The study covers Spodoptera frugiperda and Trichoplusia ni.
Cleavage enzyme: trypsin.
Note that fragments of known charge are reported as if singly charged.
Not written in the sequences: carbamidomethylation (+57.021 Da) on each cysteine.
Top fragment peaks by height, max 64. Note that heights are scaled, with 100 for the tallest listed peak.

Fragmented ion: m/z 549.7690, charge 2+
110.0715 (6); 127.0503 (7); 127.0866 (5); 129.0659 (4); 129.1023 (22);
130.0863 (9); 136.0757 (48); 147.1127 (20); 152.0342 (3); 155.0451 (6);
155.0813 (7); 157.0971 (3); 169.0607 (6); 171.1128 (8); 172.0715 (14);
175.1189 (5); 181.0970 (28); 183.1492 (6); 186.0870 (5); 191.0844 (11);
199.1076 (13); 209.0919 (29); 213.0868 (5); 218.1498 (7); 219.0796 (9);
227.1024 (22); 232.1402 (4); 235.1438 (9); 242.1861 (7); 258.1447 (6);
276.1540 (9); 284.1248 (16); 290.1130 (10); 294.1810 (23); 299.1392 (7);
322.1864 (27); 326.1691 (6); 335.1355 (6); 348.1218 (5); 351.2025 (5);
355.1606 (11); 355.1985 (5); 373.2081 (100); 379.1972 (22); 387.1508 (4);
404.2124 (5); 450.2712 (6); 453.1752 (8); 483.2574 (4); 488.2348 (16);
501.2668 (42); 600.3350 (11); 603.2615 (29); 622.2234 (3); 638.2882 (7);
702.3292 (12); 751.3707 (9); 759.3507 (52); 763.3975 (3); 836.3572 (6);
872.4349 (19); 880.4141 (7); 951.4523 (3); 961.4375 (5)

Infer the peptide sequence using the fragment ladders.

The precursor sits at m/z 549.7690 with charge 2+, so the neutral mass is 1097.523 Da.

We read the y series from the C-terminus, starting from water plus a proton (19.018):
y1 147.1127: +128.0949 = K
y2 276.1540: +129.0413 = E
y3 373.2081: +97.0541 = P
y4 488.2348: +115.0267 = D
y5 603.2615: +115.0267 = D
y6 702.3292: +99.0677 = V
y7 759.3507: +57.0215 = G
y8 872.4349: +113.0842 = L/I
Going from the last y ion to the whole peptide (MH+): 226.10 = a mass that would fit E + P

From these steps alone: [226.10]LGVDDPEK. L stands for leucine or isoleucine, which have the same mass.

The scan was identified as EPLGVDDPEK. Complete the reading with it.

The gap of 226.10 is EP, calculated 226.095.
The peptide's calculated mass is 1097.524 Da.

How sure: almost certain, 99%
Marked peaks: 129.1023 is y(1)-H2O, 130.0863 is y(1)-NH3, 147.1127 is y(1), 157.0971 is internal-GV, 171.1128 is internal-LG, 199.1076 is a(2), 209.0919 is b(2)-H2O, 213.0868 is internal-DP, 227.1024 is b(2), 258.1447 is y(2)-H2O, 276.1540 is y(2), 355.1985 is y(3)-H2O, 373.2081 is y(3), 379.1972 is b(4)-H2O, 387.1508 is internal-GVDD, 488.2348 is y(4), 603.2615 is y(5), 702.3292 is y(6), 759.3507 is y(7), 872.4349 is y(8)